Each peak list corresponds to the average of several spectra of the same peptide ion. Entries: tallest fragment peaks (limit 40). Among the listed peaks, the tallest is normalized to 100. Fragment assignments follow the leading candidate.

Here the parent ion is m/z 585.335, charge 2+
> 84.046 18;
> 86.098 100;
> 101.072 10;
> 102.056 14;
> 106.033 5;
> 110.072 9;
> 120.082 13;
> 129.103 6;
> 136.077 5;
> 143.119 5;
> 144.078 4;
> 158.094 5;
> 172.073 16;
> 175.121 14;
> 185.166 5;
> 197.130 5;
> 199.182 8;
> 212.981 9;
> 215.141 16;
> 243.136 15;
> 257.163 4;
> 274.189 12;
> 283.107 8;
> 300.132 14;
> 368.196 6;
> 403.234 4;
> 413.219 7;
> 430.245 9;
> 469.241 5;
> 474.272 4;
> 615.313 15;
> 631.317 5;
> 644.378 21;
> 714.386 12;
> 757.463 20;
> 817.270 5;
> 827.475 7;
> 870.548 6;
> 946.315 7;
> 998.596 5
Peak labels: 175.121 y1 | 274.189 y2 | 403.234 y3 | 474.272 y4 | 644.378 y6 | 757.463 y7 | 870.548 y8 | 172.073 b1 | 300.132 b2 | 413.219 b3 | 158.094 y1-NH3 | 257.163 y2-NH3 | 283.107 b2-NH3 | 144.078 a1 | 84.046 E-H2O immonium | 86.098 L/I immonium | 101.072 Q immonium | 102.056 E immonium
Proposed peptide: (carb)-QQIIGLAEVR
Match probability: 0.99
PTMs: carbamylation on the N-terminus
Elemental formula: C50H88N16O16
Theoretical neutral mass: 1168.6564 Da
Species: Escherichia coli
Residues the ladder does not order: G5-L6

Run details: Source species: Escherichia coli. MS/MS fragmentation: HCD.